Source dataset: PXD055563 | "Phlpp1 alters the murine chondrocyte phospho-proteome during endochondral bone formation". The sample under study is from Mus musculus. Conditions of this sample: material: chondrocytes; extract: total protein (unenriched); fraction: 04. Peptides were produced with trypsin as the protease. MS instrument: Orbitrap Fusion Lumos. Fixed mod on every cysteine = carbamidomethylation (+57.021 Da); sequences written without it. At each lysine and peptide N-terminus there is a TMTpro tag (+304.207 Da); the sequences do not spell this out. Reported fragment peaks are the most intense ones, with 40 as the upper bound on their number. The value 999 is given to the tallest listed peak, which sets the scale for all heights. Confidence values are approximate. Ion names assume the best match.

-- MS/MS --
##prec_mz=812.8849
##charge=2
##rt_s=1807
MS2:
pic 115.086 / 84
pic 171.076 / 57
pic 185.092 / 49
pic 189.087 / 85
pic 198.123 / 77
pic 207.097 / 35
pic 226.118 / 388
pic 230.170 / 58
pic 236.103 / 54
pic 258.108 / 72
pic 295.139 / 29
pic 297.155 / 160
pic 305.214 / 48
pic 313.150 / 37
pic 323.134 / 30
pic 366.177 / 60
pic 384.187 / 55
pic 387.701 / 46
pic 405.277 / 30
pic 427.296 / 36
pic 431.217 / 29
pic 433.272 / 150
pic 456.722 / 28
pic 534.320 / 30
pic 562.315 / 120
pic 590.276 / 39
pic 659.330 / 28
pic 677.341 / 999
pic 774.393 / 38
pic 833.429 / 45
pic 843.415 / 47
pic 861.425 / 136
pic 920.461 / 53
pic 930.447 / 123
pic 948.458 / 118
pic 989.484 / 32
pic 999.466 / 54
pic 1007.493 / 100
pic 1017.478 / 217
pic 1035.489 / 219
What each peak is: 207.097 y(2), 590.276 y(6), 433.272 b(1), 562.315 b(2), 677.341 b(3), 774.393 b(4), 861.425 b(5), 948.458 b(6), 1035.489 b(7), 189.087 y(2)-H2O, 659.330 b(3)-H2O, 843.415 b(5)-H2O, 930.447 b(6)-H2O, 1017.478 b(7)-H2O, 405.277 a(1), 534.320 a(2), 833.429 a(5), 920.461 a(6), 1007.493 a(7), 185.092 int PS, 198.123 int PQ-CO, 226.118 int PQ, 295.139 int SPQ-H2O, 297.155 int PQA, 313.150 int SPQ, 384.187 int SPQA, 305.214 cleaved tag
Likeliest peptide: QEDPSSSPQASTS
Confidence in the match: high, 99%
Lower-ranked matches: none
Explained intensity: 84%
Cleavages seen: 8 of 12
Protein: Thiamine transporter 1 (Slc19a2, Q9EQN9)
Taxon: Mus musculus
Measured neutral mass: 1623.755 Da